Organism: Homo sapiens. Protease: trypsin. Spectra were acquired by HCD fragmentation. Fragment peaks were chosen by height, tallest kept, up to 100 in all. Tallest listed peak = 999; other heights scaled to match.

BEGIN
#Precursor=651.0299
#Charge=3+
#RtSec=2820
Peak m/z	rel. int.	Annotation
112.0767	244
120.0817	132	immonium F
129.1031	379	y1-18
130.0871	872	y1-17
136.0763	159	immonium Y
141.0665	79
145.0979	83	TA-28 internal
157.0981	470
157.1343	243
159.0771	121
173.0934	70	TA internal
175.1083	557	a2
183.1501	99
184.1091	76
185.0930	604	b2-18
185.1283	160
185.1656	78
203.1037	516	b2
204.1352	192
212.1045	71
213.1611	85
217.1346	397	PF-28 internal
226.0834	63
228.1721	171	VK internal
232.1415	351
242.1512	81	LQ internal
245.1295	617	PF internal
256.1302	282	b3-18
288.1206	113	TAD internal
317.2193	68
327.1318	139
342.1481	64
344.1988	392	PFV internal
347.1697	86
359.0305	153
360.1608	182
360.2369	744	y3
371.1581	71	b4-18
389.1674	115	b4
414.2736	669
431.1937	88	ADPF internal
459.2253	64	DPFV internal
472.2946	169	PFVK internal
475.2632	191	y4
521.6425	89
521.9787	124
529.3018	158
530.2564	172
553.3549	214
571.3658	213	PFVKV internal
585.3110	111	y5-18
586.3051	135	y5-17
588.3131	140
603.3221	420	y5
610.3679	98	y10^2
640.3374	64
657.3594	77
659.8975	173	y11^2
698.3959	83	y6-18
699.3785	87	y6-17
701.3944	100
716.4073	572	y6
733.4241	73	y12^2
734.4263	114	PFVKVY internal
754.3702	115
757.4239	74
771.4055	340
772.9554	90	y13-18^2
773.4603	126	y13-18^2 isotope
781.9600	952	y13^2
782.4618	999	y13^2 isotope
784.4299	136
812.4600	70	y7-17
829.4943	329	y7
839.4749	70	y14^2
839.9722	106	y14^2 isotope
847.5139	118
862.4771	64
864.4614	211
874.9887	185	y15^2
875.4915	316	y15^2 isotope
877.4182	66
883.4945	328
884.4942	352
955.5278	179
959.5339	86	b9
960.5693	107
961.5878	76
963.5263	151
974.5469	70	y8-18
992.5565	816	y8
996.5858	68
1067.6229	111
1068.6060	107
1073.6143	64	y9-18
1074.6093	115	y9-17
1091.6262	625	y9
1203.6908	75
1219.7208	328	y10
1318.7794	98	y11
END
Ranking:
1. TTADPFVKVYLLQDGRK (prob. 99%)
Molecular formula: C89H143N23O26 | Error: +5.3 ppm | Explained intensity: 66% | Species: Homo sapiens